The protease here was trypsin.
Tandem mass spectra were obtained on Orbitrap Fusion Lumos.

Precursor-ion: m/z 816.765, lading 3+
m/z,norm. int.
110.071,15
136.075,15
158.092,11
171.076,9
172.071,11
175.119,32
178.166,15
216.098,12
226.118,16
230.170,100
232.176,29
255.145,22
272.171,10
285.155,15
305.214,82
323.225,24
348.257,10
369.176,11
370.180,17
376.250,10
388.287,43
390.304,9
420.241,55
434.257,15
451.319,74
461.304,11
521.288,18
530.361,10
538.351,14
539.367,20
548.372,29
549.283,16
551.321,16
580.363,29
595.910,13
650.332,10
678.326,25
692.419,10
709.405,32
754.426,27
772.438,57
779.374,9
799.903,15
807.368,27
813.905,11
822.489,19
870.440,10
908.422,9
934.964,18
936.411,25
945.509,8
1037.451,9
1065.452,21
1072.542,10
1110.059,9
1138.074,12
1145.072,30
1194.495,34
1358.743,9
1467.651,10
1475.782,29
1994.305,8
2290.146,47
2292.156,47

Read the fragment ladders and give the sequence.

Charge 3+ and m/z 816.765 put the neutral mass of the precursor at 2447.273 Da.

Start at 19.018 (water plus a proton) and follow the y series from the C-terminus:
y1 451.319: +432.301 = K(+304.21)
y2 580.363: +129.044 = E
y3 709.405: +129.042 = E
y4 822.489: +113.084 = L/I
Intact peptide (MH+) less the final y ion: 1625.79 = an open gap

b-ion ladder, read starting at the N-terminus, from a single proton (1.007):
b1 420.241: +419.234 = D with the terminal +304.21
b2 549.283: +129.042 = E
b3 678.326: +129.043 = E
b4 807.368: +129.042 = E
b5 936.411: +129.043 = E
b6 1065.452: +129.041 = E
b7 1194.495: +129.043 = E

From b 1194.495, y 822.489 and the neutral mass: 432.30 = K(+304.21)

It matches (+304.21)-DEEEEEEK(+304.21)LEEK(+304.21), which is 2447.274 Da by calculation. Note that the steps do not separate L from I.

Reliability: 99%
Fragment annotation:
451.319,y1
580.363,y2
709.405,y3
822.489,y4
692.419,y6++
420.241,b1
549.283,b2
678.326,b3
807.368,b4
936.411,b5
1065.452,b6
1194.495,b7
813.905,b8++
870.440,b9++
934.964,b10++
521.288,a2
650.332,a3
779.374,a4
908.422,a5
1037.451,a6
305.214,whole tag